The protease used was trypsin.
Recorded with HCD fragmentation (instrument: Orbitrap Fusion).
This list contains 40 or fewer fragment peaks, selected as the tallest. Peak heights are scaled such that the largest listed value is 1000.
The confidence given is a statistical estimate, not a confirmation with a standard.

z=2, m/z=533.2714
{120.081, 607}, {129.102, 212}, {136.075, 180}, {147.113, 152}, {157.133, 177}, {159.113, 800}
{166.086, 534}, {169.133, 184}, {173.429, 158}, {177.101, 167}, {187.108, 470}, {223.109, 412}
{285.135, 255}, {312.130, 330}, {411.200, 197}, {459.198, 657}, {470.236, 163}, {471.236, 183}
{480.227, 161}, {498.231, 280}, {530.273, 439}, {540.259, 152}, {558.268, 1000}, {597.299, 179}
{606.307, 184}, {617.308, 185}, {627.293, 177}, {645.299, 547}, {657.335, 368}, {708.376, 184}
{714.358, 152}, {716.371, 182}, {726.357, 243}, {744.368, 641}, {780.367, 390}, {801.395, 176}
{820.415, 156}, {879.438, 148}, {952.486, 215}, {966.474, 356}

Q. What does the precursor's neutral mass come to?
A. The m/z less the proton mass (1.00728), all multiplied by 2, is 1064.528 Da.

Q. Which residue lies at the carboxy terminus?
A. Phenylalanine, F.

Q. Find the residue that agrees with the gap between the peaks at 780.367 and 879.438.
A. The two peaks differ by 99.071; this matches valine (V), residue mass 99.068.

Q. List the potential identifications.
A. VSVSSHFVGF
Confidence in the match: 0.99

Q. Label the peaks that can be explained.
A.
mz,ion
166.09,y1+
223.11,y2+
606.31,y5+
780.37,y7+
879.44,y8+
966.47,y9+
187.11,b2+
597.30,b6+
744.37,b7+
726.36,b7-H2O+
159.11,a2+
716.37,a7+
285.14,internal HF
312.13,internal SSH
411.20,internal VSSH
459.20,internal SSHF
471.24,internal SHFV
120.08,imm F

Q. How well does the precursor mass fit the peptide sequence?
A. The calculated m/z is 533.2718, so the error is -0.8 ppm.